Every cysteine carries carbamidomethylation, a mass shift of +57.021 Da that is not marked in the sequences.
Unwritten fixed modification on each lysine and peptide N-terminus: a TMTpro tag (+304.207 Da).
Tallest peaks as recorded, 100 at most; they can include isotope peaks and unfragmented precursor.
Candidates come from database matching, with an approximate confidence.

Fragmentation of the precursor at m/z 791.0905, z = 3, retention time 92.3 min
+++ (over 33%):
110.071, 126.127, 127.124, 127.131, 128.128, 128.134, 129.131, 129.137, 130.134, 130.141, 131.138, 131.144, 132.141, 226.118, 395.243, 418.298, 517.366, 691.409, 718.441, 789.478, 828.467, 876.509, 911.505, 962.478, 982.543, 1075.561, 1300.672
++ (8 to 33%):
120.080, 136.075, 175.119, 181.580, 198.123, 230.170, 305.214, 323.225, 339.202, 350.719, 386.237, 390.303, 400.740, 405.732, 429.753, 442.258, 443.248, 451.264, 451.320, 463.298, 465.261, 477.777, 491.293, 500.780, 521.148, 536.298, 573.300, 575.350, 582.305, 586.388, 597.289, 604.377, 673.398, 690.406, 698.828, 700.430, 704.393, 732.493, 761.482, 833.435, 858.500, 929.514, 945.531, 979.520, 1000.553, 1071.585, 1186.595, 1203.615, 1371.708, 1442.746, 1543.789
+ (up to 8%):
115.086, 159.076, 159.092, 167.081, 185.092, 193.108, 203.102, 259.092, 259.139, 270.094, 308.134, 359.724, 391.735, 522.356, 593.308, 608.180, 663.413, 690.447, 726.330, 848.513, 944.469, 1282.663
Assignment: WLSHTAAPQIEEEVSLTR
Match probability: 99%
Modifications: only the fixed ones; Elemental formula: C99[13C]7H168N26[15N]2O33; Mass error: -0.3 ppm; Share of listed intensity explained: 66%; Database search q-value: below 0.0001; Protein's organism: Mus musculus
Fragment ions: 110.071 -> imm(H) | 126.127 -> tag reporter | 127.124 -> tag reporter | 127.131 -> tag reporter | 128.128 -> tag reporter | 128.134 -> tag reporter | 129.131 -> tag reporter | 129.137 -> tag reporter | 130.134 -> tag reporter | 130.141 -> tag reporter | 131.138 -> tag reporter | 131.144 -> tag reporter | 132.141 -> tag reporter | 159.092 -> imm(W) | 175.119 -> y1 | 198.123 -> internal-PQ-CO | 226.118 -> internal-PQ | 259.092 -> internal-EE | 259.139 -> y2-NH3 | 305.214 -> cleaved tag | 339.202 -> internal-PQI | 405.732 -> b4-H2O++ | 463.298 -> a1 | 465.261 -> b5++ | 491.293 -> b1 | 500.780 -> b6++ | 536.298 -> b7++ | 575.350 -> y5 | 593.308 -> y10-H2O++ | 597.289 -> internal-PQIEE | 604.377 -> b2 | 663.413 -> a3 | 673.398 -> b3-H2O | 691.409 -> b3 | 704.393 -> y6 | 726.330 -> internal-PQIEEE | 828.467 -> b4 | 833.435 -> y7 | 911.505 -> b5-H2O | 929.514 -> b5 | 944.469 -> y8-H2O | 962.478 -> y8 | 982.543 -> b6-H2O | 1000.553 -> b6 | 1071.585 -> b7 | 1075.561 -> y9 | 1186.595 -> y10-NH3 | 1203.615 -> y10 | 1282.663 -> y11-H2O | 1300.672 -> y11 | 1371.708 -> y12 | 1442.746 -> y13 | 1543.789 -> y14

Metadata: This one is from Mus musculus. Sample details: material: chondrocytes; extract: total protein (unenriched); fraction: 05. Protease used: trypsin. Instrument | Orbitrap Fusion Lumos.